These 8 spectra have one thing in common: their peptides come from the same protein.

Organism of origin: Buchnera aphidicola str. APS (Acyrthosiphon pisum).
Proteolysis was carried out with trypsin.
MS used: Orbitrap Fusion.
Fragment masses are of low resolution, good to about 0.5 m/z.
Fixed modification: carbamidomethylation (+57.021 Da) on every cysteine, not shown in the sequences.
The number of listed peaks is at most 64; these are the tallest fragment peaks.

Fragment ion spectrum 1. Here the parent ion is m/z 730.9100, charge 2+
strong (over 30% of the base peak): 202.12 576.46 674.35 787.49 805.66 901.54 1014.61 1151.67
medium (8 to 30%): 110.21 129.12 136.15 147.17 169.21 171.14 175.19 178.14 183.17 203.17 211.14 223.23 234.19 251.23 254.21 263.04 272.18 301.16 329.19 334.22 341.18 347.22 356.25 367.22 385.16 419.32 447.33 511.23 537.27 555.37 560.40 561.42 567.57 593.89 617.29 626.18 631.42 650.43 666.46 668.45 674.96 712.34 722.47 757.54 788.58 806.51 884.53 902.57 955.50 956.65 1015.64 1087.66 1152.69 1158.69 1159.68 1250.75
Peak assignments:
- y1 +R, 175.19
- y4 +NTF, 537.27
- y5 +I, 650.43
- y6 +H, 787.49
- y7 +N, 901.54
- y8 +I, 1014.61
- y9 +H, 1151.67
- y9++, 576.46
- y10 +V, 1250.75
- y10++, 626.18
- b2 +IP, 211.14
- b4 +VH, 447.33
- b5 +I, 560.40
- y7-NH3, 884.53
- a2, 183.17
- a4, 419.32
- y11++ or b6, 674.35
- immonium H, 110.21
- y6 13C, 788.58
- y7 13C, 902.57
- y8 13C, 1015.64
- y9 13C, 1152.69
Ranked matches: {"IPVHINHINTFR": "confident, 99%"}

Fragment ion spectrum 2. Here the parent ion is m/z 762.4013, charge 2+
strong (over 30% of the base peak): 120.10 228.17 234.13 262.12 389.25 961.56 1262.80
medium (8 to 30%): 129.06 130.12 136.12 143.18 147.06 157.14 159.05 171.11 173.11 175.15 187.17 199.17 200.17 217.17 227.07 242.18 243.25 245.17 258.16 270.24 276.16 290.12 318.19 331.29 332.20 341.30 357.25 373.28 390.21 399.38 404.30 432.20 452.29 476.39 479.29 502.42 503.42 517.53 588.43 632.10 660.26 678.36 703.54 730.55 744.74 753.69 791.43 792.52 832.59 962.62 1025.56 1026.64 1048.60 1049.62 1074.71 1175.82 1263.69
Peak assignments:
- y1 +K, 147.06
- y2 +E, 276.16
- y3 +K, 404.30
- y4 +L, 517.53
- y6 +SV, 703.54
- y7 +E, 832.59
- y8 +E, 961.56
- y9 +I, 1074.71
- y10 +T, 1175.82
- y10++, 588.43
- y11 +S, 1262.80
- y11++, 632.10
- b2 +NF, 262.12
- y2-H2O, 258.16
- b2-NH3, 245.17
- b3-H2O, 331.29
- b4-H2O, 432.20
- a2, 234.13
- parent-H2O++, 753.69
- immonium F, 120.10
- y8 13C, 962.62
- y11 13C, 1263.69
Ranked matches: {"NFSTIEESVLKEK": "confident, 99%"}

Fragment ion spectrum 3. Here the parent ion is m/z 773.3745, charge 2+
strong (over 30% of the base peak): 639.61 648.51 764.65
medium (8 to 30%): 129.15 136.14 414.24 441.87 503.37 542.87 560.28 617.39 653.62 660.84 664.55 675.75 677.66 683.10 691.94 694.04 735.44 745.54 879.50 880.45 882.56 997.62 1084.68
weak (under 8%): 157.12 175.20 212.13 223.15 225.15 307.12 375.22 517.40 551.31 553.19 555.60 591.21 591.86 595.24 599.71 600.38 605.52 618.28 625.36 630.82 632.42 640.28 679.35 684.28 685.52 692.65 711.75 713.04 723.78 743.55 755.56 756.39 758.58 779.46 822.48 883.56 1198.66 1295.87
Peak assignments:
- y1 +R, 175.20
- y3 +SI, 375.22
- y4 +Q, 503.37
- y5 +N, 617.39
- y6 +K, 745.54
- y7 +H, 882.56
- y7++, 441.87
- y8 +D, 997.62
- y9 +S, 1084.68
- y9++, 542.87
- y10 +N, 1198.66
- y11 +P, 1295.87
- y11++, 648.51
- y12++ +S, 691.94
- y1-H2O, 157.12
- y5-NH3, 600.38
- y11-H2O++, 639.61
- y12-H2O++, 683.10
- a2, 223.15
- parent-H2O++, 764.65
- y5 13C, 618.28
- y7 13C, 883.56
Ranked matches: {"YSPNSDHKNQSIR": "confident, 99%"}

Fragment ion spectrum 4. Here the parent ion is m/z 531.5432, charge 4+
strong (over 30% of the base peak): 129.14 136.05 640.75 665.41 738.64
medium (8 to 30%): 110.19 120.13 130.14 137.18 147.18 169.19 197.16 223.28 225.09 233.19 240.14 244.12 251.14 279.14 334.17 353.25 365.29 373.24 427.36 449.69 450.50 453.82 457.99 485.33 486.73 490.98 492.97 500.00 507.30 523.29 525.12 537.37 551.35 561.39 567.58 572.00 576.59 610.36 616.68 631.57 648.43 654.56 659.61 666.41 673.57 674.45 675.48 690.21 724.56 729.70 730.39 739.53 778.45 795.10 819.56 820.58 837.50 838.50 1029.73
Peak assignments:
- y1 +K, 147.18
- y3 +FR, 450.50
- y4 +T, 551.35
- y5 +N, 665.41
- y6 +I, 778.45
- y8 +NH, 1029.73
- y9++ +I, 572.00
- y10++ +H, 640.75
- y11++ +V, 690.21
- y12++ +P, 738.64
- y12+++, 492.97
- y13++ +I, 795.10
- b2 +YD, 279.14
- b6++, 373.24
- b11++, 673.57
- b14++ +INT, 837.50
- y1-H2O, 129.14
- a2, 251.14
- immonium H, 110.19
- immonium F, 120.13
- immonium Y, 136.05
- y5 13C, 666.41
Ranked matches: {"YDQKIPVHINHINTFRK": "confident, 99%"}

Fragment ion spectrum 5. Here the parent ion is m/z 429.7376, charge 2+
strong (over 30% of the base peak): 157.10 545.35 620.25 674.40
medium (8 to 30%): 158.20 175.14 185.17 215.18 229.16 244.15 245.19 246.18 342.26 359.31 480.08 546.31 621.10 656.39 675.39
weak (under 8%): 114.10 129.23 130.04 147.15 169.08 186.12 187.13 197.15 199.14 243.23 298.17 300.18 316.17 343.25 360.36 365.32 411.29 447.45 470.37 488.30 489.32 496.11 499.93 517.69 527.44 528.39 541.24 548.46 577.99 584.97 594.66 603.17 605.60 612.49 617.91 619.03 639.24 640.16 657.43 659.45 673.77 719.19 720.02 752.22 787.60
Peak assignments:
- y1 +R, 175.14
- y2 +A, 246.18
- y3 +L, 359.31
- y4 +E, 488.30
- y5 +G, 545.35
- y6 +E, 674.40
- b2 +AL, 185.17
- y2-NH3, 229.16
- y3-NH3, 342.26
- y4-H2O, 470.37
- y5-NH3, 528.39
- a2 or y1-H2O, 157.10
- y6-H2O or a7, 656.39
- y3 13C, 360.36
- y5 13C, 546.31
- y6 13C, 675.39
Ranked matches: {"ALEGELAR": "confident, 99%"}

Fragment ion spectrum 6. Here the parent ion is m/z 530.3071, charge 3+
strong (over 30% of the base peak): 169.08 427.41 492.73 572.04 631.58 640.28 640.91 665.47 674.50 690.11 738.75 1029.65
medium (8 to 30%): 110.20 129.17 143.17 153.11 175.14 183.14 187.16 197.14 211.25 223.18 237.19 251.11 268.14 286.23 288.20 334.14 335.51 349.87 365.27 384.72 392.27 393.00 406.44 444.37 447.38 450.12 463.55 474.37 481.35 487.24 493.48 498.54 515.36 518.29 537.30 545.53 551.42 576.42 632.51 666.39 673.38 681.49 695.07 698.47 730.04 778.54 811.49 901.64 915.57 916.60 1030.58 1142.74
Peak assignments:
- y4, 551.42
- y5 +N, 665.47
- y6 +I, 778.54
- y7 +H, 915.57
- y8 +N, 1029.65
- y8++, 515.36
- y9 +I, 1142.74
- y9++, 572.04
- y10++ +H, 640.28
- y10+++, 427.41
- y11++ +V, 690.11
- y12++ +P, 738.75
- y12+++, 492.73
- b2 +IP, 211.25
- b4 +VH, 447.38
- b6 +IN, 674.50
- b7 +H, 811.49
- b7++, 406.44
- y1-H2O, 129.17
- y2-NH3, 286.23
- y10-H2O++, 631.58
- a2, 183.14
- immonium H, 110.20
- y5 13C, 666.39
- y7 13C, 916.60
- y8 13C, 1030.58
Ranked matches: {"IPVHINHINTFRK": "confident, 99%"}

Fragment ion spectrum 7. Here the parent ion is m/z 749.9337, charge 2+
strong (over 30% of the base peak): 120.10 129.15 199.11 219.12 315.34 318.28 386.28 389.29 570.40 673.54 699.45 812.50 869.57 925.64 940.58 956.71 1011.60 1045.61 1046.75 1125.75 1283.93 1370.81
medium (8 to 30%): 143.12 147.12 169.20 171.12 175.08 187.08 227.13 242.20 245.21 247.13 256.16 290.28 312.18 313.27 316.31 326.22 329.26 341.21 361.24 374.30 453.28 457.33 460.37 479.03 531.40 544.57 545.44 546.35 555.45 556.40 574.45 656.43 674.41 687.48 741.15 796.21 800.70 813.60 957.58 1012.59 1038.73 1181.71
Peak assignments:
- y1 +R, 175.08
- y3 +PG, 329.26
- y4 +Q, 457.33
- y5 +L, 570.40
- y6 +E, 699.45
- y7 +L, 812.50
- y8 +I, 925.64
- y9 +I, 1038.73
- y10 +S, 1125.75
- y12 +SA, 1283.93
- y13 +S, 1370.81
- b4, 374.30
- b6 +SI, 574.45
- b7 +I, 687.48
- b8 +L, 800.70
- y3-NH3, 312.18
- b2-NH3, 199.11
- a6, 546.35
- parent-H2O++, 741.15
- y7 13C, 813.60
Ranked matches: {"KSSASIILELQPGR": "confident, 99%"}

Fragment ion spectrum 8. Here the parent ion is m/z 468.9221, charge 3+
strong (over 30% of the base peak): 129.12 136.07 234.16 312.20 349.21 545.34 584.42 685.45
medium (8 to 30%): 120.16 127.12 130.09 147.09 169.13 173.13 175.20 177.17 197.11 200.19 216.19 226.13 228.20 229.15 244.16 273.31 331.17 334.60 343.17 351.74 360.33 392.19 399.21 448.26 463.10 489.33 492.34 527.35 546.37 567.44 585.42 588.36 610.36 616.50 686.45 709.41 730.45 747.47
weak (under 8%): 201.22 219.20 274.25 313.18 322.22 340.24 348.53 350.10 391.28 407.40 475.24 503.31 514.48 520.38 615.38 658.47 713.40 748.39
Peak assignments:
- y1 +K, 147.09
- y2 +S, 234.16
- y3 +D, 349.21
- y3++, 175.20
- y4 +V, 448.26
- y5 +P, 545.34
- y5++, 273.31
- y6 +I, 658.47
- b2 +NL, 228.20
- b5 +KNN, 584.42
- b6 +Y, 747.47
- y1-H2O, 129.12
- y2-H2O, 216.19
- y3-H2O, 331.17
- y5-H2O, 527.35
- a2, 200.19
- parent-H2O+++, 463.10
- immonium Y, 136.07
- y3 13C, 350.10
- y5 13C, 546.37
- b5 13C, 585.42
- b6 13C, 748.39
Ranked matches: {"NLKNNYIPVDSK": "confident, 99%"}

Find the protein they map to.
Flagellar M-ring protein (fliF, P57175).

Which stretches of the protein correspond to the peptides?
NFSTIEESVLKEK (2-14), ALEGELAR (138-145), KSSASIILELQPGR (174-187), YSPNSDHKNQSIR (285-297), NLKNNYIPVDSK (338-349), YDQKIPVHINHINTFRK (432-448), IPVHINHINTFR (436-447), IPVHINHINTFRK (436-448).

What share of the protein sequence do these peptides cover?
Coverage = 77/545 residues = 14%.